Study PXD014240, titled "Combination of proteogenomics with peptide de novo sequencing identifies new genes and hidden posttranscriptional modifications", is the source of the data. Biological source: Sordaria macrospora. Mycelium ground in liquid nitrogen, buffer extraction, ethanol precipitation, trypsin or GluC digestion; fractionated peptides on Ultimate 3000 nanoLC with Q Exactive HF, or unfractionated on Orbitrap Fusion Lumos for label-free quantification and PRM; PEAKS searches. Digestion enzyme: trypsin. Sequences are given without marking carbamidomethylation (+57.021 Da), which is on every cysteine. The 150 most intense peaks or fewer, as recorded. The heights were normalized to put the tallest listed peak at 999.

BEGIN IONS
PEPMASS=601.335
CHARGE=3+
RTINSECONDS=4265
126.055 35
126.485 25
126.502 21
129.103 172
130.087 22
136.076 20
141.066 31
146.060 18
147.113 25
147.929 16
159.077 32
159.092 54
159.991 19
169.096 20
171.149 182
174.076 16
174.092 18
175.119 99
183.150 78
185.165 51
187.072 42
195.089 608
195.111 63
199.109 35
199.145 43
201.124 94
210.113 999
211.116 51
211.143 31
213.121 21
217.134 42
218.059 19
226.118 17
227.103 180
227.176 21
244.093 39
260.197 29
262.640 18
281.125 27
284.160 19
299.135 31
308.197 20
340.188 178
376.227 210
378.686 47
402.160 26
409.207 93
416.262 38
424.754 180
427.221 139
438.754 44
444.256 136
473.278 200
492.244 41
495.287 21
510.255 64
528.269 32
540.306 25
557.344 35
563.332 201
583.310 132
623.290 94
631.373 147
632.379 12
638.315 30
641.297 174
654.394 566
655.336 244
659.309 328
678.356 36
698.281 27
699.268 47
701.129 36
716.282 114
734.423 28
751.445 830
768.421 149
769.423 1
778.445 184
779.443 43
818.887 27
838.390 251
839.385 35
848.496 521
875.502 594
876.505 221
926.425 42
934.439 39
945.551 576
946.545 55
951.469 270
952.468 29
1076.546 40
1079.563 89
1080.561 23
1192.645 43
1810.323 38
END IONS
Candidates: {"VVPELSTMPPPPLPTAR": 0.99}
Modified residues: none
Chemical formula: C82H136N20O23S
Monoisotopic mass: 1800.9808 Da
Explained intensity: 38%
Bonds covered: 8 of 16
Taxon: Sordaria macrospora
Measured neutral mass: 1800.983 Da
Labelled peaks: 171.149 [a(2)], 175.119 [y(1)], 199.145 [b(2)], 308.197 [int. PPL], 340.188 [int. PEL], 376.227 [y(7)++], 424.754 [y(8)++], 427.221 [int. PELS], 444.256 [y(4)], 473.278 [y(9)++], 528.269 [int. PELST], 557.344 [y(5)], 654.394 [y(6)], 659.309 [int. PELSTM], 734.423 [y(7)-NH3], 751.445 [y(7)], 848.496 [y(8)], 945.551 [y(9)]
Likely co-fragmented peptide: ADGDAQTGPLPFGNSLLK (3+), giving 147.113 [y(1)], 187.072 [b(2)], 244.093 [b(3)], 260.197 [y(2)], 716.282 [b(8)], 778.445 [y(7)], 875.502 [y(8)], 926.425 [b(10)]